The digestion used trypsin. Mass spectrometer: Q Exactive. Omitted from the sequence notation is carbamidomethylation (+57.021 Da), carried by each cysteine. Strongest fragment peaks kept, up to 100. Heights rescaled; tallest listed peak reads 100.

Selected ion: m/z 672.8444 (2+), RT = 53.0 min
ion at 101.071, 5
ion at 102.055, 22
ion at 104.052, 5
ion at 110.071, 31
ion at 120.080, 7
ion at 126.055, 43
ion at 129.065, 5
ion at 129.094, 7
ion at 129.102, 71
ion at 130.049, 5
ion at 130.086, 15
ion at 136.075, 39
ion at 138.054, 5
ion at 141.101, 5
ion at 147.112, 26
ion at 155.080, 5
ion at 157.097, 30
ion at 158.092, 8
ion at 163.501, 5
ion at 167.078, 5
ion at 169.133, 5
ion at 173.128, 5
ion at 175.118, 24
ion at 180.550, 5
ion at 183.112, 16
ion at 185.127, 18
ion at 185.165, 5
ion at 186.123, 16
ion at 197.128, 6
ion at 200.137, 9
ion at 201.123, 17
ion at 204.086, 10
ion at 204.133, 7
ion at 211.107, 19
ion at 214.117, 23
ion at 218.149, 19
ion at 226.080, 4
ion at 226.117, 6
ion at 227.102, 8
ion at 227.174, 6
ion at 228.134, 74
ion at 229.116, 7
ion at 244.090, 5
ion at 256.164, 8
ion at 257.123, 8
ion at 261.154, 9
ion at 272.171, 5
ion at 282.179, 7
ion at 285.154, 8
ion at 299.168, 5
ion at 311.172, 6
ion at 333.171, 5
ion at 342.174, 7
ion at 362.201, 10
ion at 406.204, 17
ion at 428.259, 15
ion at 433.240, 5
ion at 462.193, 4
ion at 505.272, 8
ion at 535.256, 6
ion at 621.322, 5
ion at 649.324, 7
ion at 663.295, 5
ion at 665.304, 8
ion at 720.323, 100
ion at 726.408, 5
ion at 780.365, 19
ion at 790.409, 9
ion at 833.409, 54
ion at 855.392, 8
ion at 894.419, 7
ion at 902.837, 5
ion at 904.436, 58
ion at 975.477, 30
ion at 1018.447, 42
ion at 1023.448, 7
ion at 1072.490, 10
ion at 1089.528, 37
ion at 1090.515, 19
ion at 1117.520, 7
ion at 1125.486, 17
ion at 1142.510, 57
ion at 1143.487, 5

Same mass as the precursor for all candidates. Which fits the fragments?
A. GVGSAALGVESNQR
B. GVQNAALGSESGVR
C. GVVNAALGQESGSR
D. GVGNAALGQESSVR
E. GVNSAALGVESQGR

Best fit: C
Matches among the b and y ions: 3 for A, 3 for B, 10 for C, 3 for D and 2 for E.

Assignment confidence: very high
Identified fragments: 101.071 imm. Q, 102.055 imm. E, 129.102 a2, 157.097 b2, 158.092 y1-NH3, 175.118 y1, 256.164 b3, 257.123 NAA internal, 285.154 VNA internal, 299.168 LGQ internal, 406.204 y4, 663.295 y6, 720.323 y7, 833.409 y8, 904.436 y9, 975.477 y10, 1072.490 y11-NH3, 1089.528 y11